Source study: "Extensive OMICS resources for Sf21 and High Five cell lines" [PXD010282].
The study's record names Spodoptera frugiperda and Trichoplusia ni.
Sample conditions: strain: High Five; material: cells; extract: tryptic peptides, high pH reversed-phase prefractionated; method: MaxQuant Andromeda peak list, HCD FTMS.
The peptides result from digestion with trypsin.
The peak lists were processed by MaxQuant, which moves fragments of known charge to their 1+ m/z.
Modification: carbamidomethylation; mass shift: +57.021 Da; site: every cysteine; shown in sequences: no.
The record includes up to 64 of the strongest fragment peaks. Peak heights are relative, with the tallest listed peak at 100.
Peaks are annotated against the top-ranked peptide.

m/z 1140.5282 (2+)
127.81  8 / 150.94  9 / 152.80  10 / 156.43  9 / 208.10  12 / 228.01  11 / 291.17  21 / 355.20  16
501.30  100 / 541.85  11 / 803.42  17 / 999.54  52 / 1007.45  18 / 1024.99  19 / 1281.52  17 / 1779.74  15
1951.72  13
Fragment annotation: 291.17: y3 +GSK, 501.30: y5 +PL, 803.42: y9, 999.54: y11 +PV, 1024.99: y22 2+, 1281.52: b14, 1779.74: b20, 355.20: int GTPV
Possible identities:
* GSSPGGQHNEGDGTPVSGSAPLGSK (0.60)
Measured neutral mass: 2279.042 Da